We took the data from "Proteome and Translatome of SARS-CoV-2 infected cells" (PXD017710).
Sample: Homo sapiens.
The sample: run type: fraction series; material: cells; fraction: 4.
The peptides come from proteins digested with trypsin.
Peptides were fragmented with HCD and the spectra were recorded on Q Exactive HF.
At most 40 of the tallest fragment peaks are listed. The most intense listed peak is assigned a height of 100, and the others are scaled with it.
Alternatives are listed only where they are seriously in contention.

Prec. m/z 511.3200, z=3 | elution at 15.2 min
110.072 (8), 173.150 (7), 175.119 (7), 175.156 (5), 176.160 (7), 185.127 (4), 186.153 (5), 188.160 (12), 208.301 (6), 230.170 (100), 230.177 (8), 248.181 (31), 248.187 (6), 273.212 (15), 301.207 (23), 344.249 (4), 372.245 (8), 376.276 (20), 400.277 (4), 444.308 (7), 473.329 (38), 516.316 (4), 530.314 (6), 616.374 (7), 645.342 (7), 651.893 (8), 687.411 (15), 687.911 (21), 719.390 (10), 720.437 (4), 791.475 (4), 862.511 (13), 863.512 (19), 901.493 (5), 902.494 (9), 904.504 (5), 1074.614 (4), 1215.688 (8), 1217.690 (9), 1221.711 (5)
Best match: (tmt)-AASGEGK(tmt)PK(tmt)
Confidence: 99%
Other possibilities: none
Elemental formula: C59[13C]12H121N14[15N]3O19 | Precursor mass error: +2.8 ppm | Bonds covered: 5 of 8 | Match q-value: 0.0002 | Observed mass: 1530.938 Da
Labelled peaks: 230.170 cleaved tag; 273.212 a1; 301.207 b1; 344.249 a2; 372.245 b2; 376.276 y1; 444.308 y4^2+; 473.329 y2; 530.314 b7^2+; 616.374 y8^2+; 645.342 b5